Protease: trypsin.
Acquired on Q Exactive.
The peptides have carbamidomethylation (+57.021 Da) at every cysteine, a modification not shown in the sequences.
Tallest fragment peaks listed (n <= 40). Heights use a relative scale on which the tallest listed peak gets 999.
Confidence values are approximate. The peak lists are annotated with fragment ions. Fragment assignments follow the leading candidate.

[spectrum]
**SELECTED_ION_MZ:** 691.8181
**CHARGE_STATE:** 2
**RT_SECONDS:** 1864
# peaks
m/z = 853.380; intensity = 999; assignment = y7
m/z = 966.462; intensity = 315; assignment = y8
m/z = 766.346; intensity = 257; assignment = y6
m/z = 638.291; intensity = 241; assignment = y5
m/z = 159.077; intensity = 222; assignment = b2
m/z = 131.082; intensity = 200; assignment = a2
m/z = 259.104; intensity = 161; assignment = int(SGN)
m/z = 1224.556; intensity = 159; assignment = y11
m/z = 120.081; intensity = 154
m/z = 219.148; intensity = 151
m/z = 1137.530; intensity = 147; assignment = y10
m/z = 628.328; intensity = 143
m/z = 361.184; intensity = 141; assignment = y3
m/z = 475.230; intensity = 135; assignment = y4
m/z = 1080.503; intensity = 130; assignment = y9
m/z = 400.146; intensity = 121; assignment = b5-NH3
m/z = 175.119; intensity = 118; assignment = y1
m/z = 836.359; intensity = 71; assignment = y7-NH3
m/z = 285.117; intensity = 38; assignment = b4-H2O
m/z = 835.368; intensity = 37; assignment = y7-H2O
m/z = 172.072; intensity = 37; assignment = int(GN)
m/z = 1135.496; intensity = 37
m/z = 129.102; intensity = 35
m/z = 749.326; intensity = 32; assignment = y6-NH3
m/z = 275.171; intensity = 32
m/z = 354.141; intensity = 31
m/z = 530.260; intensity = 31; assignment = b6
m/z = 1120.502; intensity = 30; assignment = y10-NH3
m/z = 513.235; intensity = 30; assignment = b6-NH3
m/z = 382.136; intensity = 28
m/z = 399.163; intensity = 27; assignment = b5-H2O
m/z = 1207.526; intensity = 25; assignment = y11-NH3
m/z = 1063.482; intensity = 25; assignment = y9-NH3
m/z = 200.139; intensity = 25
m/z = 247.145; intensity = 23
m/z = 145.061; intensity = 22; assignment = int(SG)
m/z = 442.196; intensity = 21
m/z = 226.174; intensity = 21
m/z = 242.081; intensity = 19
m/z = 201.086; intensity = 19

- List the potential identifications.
  SASGNLSQYNGER
Est. probability: 0.99
Other contenders: none found

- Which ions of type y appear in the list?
  y1, y3, y4, y5, y6, y7, y8, y9, y10 and y11.

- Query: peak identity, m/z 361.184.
  The ion observed at m/z 361.184 is y3. It represents the last 3 residues (GER), charge 1+.

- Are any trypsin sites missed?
  No missed sites.

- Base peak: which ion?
  What appears at m/z 853.380 is y7, namely the last 7 residues (SQYNGER), charge 1+.